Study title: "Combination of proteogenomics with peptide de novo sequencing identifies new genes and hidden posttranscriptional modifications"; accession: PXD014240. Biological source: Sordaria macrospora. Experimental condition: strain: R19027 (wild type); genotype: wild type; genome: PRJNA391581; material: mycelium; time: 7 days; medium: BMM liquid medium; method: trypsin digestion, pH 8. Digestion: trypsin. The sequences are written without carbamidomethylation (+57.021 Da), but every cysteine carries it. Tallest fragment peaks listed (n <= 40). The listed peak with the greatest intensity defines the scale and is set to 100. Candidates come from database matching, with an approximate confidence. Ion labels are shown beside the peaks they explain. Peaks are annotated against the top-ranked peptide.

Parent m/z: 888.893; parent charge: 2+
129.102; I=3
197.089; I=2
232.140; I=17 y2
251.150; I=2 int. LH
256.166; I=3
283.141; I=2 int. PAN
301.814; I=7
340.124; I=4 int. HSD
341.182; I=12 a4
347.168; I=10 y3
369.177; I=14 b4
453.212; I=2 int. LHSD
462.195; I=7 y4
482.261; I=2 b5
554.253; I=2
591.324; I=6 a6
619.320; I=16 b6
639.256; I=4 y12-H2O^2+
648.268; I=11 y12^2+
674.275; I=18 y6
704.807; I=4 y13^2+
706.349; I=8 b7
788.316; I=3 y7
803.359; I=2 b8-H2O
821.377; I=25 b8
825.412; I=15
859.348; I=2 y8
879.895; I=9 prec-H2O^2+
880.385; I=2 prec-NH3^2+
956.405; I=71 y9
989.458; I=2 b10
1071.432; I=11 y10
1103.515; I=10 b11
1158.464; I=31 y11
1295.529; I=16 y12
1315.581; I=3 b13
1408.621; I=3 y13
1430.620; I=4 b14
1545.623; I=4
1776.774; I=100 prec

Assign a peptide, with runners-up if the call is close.
[Gln->pyro-Glu]-QSAVLHSDPANPDDDGR, near certain, 99%

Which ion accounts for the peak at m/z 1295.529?
Ion y12 is the peak at m/z 1295.529: the last 12 residues (HSDPANPDDDGR), charge 1+.

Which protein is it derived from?
pyridoxal 5'-phosphate synthase (SMACR_00947, A0A8S8ZPP2), residues 210 to 226.

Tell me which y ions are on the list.
y2, y3, y4, y6, y7, y8, y9, y10, y11, y12 and y13.